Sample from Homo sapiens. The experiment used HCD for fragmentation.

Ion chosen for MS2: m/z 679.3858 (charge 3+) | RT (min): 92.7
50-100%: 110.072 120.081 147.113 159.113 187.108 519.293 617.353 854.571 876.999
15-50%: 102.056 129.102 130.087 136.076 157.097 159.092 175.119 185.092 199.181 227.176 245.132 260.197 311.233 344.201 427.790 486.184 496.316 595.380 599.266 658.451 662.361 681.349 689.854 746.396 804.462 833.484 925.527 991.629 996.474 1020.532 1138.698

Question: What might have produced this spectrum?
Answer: VSPSGEDLIFHPVSVLVLK
Certainty: 99%
Not ruled out: n/a

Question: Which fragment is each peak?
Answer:
m/z 147.113: y1
m/z 260.197: y2
m/z 658.451: y6
m/z 854.571: y8
m/z 427.790: y8++
m/z 991.629: y9
m/z 496.316: y9++
m/z 1138.698: y10
m/z 833.484: y15++
m/z 876.999: y16++
m/z 925.527: y17++
m/z 617.353: y17+++
m/z 187.108: b2
m/z 689.854: b13++
m/z 129.102: y1-H2O
m/z 130.087: y1-NH3
m/z 159.113: a2
m/z 157.097: internal SP-CO
m/z 185.092: internal SP
m/z 199.181: internal LI-CO
m/z 227.176: internal LI
m/z 486.184: internal PSGED
m/z 595.380: internal PVSVLV
m/z 599.266: internal PSGEDL
m/z 102.056: Imm-E
m/z 110.072: Imm-H
m/z 120.081: Imm-F